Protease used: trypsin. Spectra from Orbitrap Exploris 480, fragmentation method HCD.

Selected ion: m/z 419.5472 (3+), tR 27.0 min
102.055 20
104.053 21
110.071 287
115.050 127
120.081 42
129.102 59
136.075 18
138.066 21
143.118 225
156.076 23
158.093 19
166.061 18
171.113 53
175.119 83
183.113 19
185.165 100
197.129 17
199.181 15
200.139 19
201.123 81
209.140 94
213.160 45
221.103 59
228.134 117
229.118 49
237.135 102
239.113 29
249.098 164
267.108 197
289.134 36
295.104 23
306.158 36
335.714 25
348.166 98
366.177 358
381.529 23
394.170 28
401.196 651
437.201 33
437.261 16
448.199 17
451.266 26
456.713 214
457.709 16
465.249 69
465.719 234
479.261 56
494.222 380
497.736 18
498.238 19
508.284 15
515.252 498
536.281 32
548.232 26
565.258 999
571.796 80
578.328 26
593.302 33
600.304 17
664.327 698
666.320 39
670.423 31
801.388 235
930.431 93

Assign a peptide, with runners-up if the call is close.
GGLVEHVAGMMR 99%

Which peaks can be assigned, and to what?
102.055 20 E immonium
104.053 21 M immonium
110.071 287 H immonium
115.050 127 b2
120.081 42 ?
129.102 59 ?
136.075 18 ?
138.066 21 ?
143.118 225 internal GL-CO
156.076 23 ?
158.093 19 y1-NH3
166.061 18 ?
171.113 53 internal GL
175.119 83 y1
183.113 19 ?
185.165 100 internal LV-CO
197.129 17 ?
199.181 15 ?
200.139 19 a3
201.123 81 internal VE-CO
209.140 94 internal HV-CO
213.160 45 internal LV
221.103 59 ?
228.134 117 b3
229.118 49 internal VE
237.135 102 internal HV
239.113 29 internal EH-CO
249.098 164 internal EH-H2O
267.108 197 internal EH
289.134 36 y2-NH3
295.104 23 ?
306.158 36 y2
335.714 25 ?
348.166 98 internal VEH-H2O
366.177 358 internal VEH
381.529 23 y10+++
394.170 28 ?
401.196 651 y7++
437.201 33 y3
437.261 16 ?
448.199 17 ?
451.266 26 ?
456.713 214 y8-H2O++
457.709 16 ?
465.249 69 internal VEHV
465.719 234 y8++
479.261 56 internal LVEH
494.222 380 y4
497.736 18 ?
498.238 19 ?
508.284 15 ?
515.252 498 y9++
536.281 32 ?
548.232 26 y5-NH3
565.258 999 y5
571.796 80 y10++
578.328 26 ?
593.302 33 b6
600.304 17 y11++
664.327 698 y6
666.320 39 ?
670.423 31 ?
801.388 235 y7
930.431 93 y8